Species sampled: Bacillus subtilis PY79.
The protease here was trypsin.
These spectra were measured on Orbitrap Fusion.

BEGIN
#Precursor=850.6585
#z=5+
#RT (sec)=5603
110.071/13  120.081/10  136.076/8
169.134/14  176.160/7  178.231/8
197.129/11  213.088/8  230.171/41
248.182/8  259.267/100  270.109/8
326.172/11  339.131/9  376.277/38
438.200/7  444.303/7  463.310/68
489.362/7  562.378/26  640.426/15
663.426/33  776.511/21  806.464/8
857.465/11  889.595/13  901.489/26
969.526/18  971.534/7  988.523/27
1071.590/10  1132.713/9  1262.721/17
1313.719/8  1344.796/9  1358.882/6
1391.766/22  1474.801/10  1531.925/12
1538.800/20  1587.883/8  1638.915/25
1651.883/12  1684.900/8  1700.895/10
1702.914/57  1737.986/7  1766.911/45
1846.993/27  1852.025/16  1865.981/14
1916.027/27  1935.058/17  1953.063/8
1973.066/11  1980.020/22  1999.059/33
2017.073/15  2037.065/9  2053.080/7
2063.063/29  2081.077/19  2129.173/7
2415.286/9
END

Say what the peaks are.
mz,ion
230.171,intact tag
270.109,int(GDP)
326.172,int(PVE)
376.277,y1
463.310,y2
562.378,y3
663.426,y4
776.511,y5
889.595,y6
1132.713,y9
1262.721,b7
1344.796,y11
1391.766,b8
1474.801,b9-64
1538.800,b9
1587.883,b10-64
1651.883,b10
1702.914,b11-64
1766.911,b11
1865.981,b12
1916.027,y31-17^2
1980.020,b13
2017.073,b14-64
2053.080,a14
2063.063,b14-18
2081.077,b14
2415.286,b18-64

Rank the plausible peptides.
[TMT6plex]-TAM[Oxidation]ENLK[TMT6plex]EM[Oxidation]IDVNTIIGDPVETPDGSVILTVSK[TMT6plex] (prob. 0.99)

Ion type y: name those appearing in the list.
y1, y2, y3, y4, y5, y6, y9 and y11.

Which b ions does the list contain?
b7, b8, b9, b10, b11, b12, b13 and b14.

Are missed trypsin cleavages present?
1; cleavage was missed after K7.

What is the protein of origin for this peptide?
Uncharacterized spore protein YtfJ (ytfJ, O34806), residues 12 to 44.